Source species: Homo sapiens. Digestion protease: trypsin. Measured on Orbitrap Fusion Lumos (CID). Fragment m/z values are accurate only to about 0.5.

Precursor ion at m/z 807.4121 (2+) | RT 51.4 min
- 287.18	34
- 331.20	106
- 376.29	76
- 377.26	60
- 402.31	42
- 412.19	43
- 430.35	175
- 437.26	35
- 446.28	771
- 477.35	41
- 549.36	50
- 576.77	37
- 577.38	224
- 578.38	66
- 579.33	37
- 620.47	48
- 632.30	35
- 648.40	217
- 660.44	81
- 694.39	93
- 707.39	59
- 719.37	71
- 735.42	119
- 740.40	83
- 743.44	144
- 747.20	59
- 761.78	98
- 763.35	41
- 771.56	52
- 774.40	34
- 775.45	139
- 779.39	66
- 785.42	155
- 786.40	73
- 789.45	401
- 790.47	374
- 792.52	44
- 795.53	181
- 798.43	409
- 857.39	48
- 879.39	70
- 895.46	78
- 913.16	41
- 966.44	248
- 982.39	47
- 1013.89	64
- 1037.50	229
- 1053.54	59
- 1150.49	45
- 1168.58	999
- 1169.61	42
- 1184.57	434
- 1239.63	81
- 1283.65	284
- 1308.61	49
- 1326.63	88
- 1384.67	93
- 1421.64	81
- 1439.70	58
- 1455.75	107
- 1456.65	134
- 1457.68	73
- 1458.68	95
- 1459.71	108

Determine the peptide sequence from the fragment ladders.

Precursor m/z 807.4121, charge 2+, neutral mass 1612.810 Da.

Stepping through the y ions from the C-terminus, beginning from water plus a proton (19.018):
y? 446.28: +427.26 = a stretch that the mass alone does not identify
y? 632.30: +186.02 = possibly W, or A + D, or E + G, or S + V (order not shown)
y? 719.37: +87.07 = S
y? 879.39: +160.02 = C(+57.02)
y? 966.44: +87.05 = S
y? 1037.50: +71.06 = A
y? 1184.57: +147.07 = F
y? 1283.65: +99.08 = V
End of the y ladder to MH+: 330.17 = T with the terminal +229.16

Beginning at a proton (1.007), read the b ions from the N-terminus:
b1 331.20: +330.19 = T with the terminal +229.16
b2 430.35: +99.15 = V
b3 577.38: +147.03 = F
b4 648.40: +71.02 = A
b5 735.42: +87.02 = S
b6 895.46: +160.04 = C(+57.02)
b7 982.39: +86.93 = S
b8 1053.54: +71.15 = A
b9 1168.58: +115.04 = D
b10 1239.63: +71.05 = A
b11 1326.63: +87.00 = S
b12 1439.70: +113.07 = L/I
Interval from the last b ion to the full peptide (MH+ less H2O): 156.11 = R

Peptide: [+229.1629]-TVFASC[+57.0215]SADASIR | calculated mass: 1612.808 Da. These steps cannot tell L from I.

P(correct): 99%
Annotation:
1168.58	b9+
446.28	y4+
1184.57	y11+
798.43	p-H2O++
1283.65	y12+
966.44	y9+
1037.50	y10+
577.38	b3+
648.40	b4+
430.35	b2+
735.42	b5+
331.20	b1+
1326.63	b11+
1421.64	b12-H2O+
1239.63	b10+
895.46	b6+
719.37	y7+
879.39	y8+
578.38	b3+ iso1
707.39	a5+
1053.54	b8+
1439.70	b12+
549.36	a3+
1308.61	b11-H2O+
620.47	a4+
982.39	b7+
1150.49	b9-H2O+
412.19	b2-H2O+
402.31	a2+
1169.61	b9+ iso1
632.30	y6+